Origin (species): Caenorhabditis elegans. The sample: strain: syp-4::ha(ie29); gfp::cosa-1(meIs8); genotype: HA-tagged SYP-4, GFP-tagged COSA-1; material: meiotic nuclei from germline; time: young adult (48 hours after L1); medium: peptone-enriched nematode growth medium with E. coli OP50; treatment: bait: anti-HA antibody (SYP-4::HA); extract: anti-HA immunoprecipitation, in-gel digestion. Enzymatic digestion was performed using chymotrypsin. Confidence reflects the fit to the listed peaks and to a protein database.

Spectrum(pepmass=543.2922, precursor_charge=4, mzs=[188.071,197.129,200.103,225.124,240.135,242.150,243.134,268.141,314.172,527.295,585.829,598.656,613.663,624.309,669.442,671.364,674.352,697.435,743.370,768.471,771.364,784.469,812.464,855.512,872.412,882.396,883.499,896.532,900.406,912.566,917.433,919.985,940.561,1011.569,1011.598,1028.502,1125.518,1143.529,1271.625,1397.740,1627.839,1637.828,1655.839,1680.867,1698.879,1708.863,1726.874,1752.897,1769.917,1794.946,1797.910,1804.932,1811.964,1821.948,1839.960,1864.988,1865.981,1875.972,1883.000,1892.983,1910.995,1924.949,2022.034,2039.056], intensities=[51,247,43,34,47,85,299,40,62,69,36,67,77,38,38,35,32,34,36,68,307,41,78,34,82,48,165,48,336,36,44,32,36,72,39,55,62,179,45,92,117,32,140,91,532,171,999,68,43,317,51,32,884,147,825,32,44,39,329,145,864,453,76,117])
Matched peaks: [(200.103, "AQ internal"), (242.150, "y2-H2O"), (243.134, "y2-NH3"), (268.141, "b2-NH3"), (314.172, "y3-NH3"), (527.295, "b4"), (624.309, "b5-H2O"), (743.370, "a6"), (771.364, "b6"), (872.412, "a7"), (882.396, "b7-H2O"), (900.406, "b7"), (1028.502, "b8"), (1125.518, "b9-H2O"), (1143.529, "b9"), (1271.625, "b10"), (1627.839, "a13"), (1637.828, "b13-H2O"), (1655.839, "b13"), (1698.879, "a14"), (1708.863, "b14-H2O"), (1726.874, "b14"), (1811.964, "a15"), (1821.948, "b15-H2O"), (1839.960, "b15"), (1883.000, "a16"), (1892.983, "b16-H2O"), (1910.995, "b16"), (2022.034, "b17-NH3"), (2039.056, "b17")]
Sequences that fit:
#1 QRLEDEEKDKVREAIAQL	firm
Mods: none; Formula: C91H156N28O33; Monoisotopic mass: 2169.1390 Da; Precursor mass error: +0.3 ppm; Backbone bonds with an ion: 11 of 17; Precursor neutral mass: 2169.140 Da; Order not shown by the fragments: Q1-E4, D5-E6, V11-E13